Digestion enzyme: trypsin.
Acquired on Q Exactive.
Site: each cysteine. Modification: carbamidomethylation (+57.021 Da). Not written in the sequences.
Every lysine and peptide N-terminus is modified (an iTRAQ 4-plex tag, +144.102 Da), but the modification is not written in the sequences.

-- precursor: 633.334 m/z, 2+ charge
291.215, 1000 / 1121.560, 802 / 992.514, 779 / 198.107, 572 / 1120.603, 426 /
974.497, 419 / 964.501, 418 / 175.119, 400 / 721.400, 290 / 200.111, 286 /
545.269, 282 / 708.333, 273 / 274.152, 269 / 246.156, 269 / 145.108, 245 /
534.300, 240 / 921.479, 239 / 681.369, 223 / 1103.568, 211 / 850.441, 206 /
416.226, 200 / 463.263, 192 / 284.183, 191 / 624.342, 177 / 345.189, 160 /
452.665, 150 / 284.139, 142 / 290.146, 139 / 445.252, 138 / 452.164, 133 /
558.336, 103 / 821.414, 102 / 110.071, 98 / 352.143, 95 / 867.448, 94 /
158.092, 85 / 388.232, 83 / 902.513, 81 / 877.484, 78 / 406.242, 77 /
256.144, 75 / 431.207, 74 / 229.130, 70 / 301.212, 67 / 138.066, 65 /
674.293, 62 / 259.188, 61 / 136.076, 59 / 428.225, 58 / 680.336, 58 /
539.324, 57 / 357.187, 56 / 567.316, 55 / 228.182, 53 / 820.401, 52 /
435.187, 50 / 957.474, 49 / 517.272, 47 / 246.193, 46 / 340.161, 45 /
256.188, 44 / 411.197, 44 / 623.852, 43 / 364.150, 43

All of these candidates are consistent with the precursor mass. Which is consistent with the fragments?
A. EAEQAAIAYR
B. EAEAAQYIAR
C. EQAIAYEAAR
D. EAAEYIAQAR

Candidate D, EAAEYIAQAR. In terms of matched b and y ions, the counts are 5 for A, 8 for B, 5 for C and 14 for D.

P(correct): 99%
Matched peaks:
imm Y 136.08
cleaved tag 145.11
y1-NH3 158.09
y1 175.12
y2-NH3 229.13
y2 246.16
b1 274.15
b2 345.19
y3-NH3 357.19
internal-AEY 364.15
a3 388.23
b3 416.23
y4-NH3 428.23
internal-AAEY 435.19
y4 445.25
a4 517.27
b4 545.27
y5 558.34
a5 680.34
b5 708.33
y6 721.40
b6 821.41
y7 850.44
y8 921.48
y9-H2O 974.50
y9 992.51